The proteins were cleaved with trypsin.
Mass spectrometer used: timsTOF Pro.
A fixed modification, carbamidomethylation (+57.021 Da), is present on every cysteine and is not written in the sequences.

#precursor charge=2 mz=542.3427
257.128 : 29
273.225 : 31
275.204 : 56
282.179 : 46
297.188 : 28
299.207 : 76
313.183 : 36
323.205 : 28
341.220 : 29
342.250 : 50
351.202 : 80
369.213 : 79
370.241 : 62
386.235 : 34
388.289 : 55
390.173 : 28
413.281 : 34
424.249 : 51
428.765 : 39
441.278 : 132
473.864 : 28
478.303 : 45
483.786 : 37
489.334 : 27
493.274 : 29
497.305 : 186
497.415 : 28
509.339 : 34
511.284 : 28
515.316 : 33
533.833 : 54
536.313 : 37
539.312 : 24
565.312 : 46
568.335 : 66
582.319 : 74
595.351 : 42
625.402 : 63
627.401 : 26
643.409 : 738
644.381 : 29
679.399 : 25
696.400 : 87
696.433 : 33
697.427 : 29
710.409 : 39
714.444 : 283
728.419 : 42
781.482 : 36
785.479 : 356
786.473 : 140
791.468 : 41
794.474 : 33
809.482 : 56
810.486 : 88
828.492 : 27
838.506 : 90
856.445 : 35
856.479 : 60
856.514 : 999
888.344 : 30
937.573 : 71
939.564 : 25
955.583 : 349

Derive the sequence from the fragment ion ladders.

The neutral mass is 1082.671 Da for the 2+ precursor at m/z 542.3427.

y ladder, starting at 19.018 for water plus a proton, read from the C-terminus:
y2 275.204: +256.186 = tentatively K + K
y3 388.289: +113.085 = L/I
y4 489.334: +101.045 = T
y6 643.409: +154.075 = perhaps G + P (order unknown)
y7 714.444: +71.035 = A
y8 785.479: +71.035 = A
y9 856.514: +71.035 = A
y10 955.583: +99.069 = V
How far from the last y ion to MH+? 128.10 = K

b series, N-terminal end first, starting from the mass of a proton (1.007):
b? 299.207: +298.200 = an unread stretch
b? 370.241: +71.034 = A
b? 441.278: +71.037 = A
b? 595.351: +154.073 = perhaps G + P (order unknown)
b? 696.400: +101.049 = T
b? 809.482: +113.082 = L/I
b? 937.573: +128.091 = K
What is left from the last b ion to MH+ less water: 128.09 = K

Result: KVAAA{154.073}TLKK, incomplete where a mass is shown. Mass does not tell L from I, so L stands for either.

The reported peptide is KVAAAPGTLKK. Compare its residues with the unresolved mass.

154.073 = PG (calculated 154.074)
Total: 1082.681 Da calculated, 1082.671 Da from the precursor.

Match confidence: 99%
Matched peaks:
mz,ion
275.20,y2
388.29,y3
489.33,y4
643.41,y6
714.44,y7
785.48,y8
856.51,y9
428.77,y9++
955.58,y10
478.30,y10++
299.21,b3
370.24,b4
441.28,b5
595.35,b7
696.40,b8
809.48,b9
937.57,b10
625.40,y6-H2O
696.43,y7-H2O
697.43,y7-NH3
838.51,y9-H2O
282.18,b3-NH3
424.25,b5-NH3
791.47,b9-H2O
342.25,a4
413.28,a5
781.48,a9
533.83,precursor-NH3++
313.18,internal VAAA
497.31,internal PGTLK